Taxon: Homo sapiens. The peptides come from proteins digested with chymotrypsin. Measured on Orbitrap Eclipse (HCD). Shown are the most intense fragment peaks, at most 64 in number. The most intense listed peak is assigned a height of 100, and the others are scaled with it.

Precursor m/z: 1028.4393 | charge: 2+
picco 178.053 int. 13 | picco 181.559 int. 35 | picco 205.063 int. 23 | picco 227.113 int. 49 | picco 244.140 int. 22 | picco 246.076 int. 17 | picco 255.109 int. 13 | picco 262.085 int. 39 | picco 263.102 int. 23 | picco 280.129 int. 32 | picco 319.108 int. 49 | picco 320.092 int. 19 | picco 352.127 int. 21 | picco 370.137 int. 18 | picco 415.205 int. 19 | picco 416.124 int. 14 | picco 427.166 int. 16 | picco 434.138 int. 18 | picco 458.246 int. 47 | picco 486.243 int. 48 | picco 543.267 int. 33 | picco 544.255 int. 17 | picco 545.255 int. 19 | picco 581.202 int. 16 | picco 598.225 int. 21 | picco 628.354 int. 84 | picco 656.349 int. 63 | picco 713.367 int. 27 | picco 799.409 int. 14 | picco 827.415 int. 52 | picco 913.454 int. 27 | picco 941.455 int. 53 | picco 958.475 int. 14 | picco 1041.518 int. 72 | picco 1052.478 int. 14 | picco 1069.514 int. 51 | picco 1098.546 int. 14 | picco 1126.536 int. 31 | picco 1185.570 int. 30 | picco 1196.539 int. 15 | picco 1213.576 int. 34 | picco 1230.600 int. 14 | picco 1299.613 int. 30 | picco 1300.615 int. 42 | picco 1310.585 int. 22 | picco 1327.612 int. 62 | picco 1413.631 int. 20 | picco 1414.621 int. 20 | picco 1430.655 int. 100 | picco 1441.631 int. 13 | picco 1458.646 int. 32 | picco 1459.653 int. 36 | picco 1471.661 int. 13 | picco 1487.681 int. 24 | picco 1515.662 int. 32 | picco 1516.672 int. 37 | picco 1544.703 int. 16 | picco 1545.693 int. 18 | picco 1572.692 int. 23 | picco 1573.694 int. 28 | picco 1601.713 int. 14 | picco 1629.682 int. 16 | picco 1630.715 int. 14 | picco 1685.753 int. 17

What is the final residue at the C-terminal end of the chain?
Phenylalanine, F.

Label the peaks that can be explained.
280.129 (y2 +NF), 427.166 (y3 +M[Oxidation]), 598.225 (y6 +GGG), 244.140 (b2 +SR), 415.205 (b5 +GGG), 486.243 (b6 +A), 543.267 (b7 +G), 656.349 (b8 +L), 713.367 (b9 +G), 827.415 (b10 +N), 941.455 (b11 +N), 1069.514 (b12 +Q), 1126.536 (b13 +G), 1213.576 (b14 +S), 1327.612 (b15 +N), 1458.646 (b16 +M), 1515.662 (b17 +G), 1572.692 (b18 +G), 263.102 (y2-NH3), 581.202 (y6-NH3), 227.113 (b2-NH3), 1052.478 (b12-NH3), 1196.539 (b14-NH3), 1310.585 (b15-NH3), 1441.631 (b16-NH3), 458.246 (a6), 628.354 (a8), 913.454 (a11), 1041.518 (a12), 1098.546 (a13), 1185.570 (a14), 1299.613 (a15), 1430.655 (a16), 1487.681 (a17), 1544.703 (a18), 205.063 (int GM[Oxidation]), 262.085 (int M[Oxidation]N), 319.108 (int GM[Oxidation]N), 1300.615 (a15 isotope), 1459.653 (b16 isotope), 1516.672 (b17 isotope), 1573.694 (b18 isotope)

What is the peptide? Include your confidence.
SRGGGAGLGNNQGSNMGGGM[Oxidation]NF (99%)

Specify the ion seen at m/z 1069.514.
That peak, m/z 1069.514, is b12: the first 12 residues (SRGGGAGLGNNQ), charge 1+.

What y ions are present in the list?
y2, y3 and y6.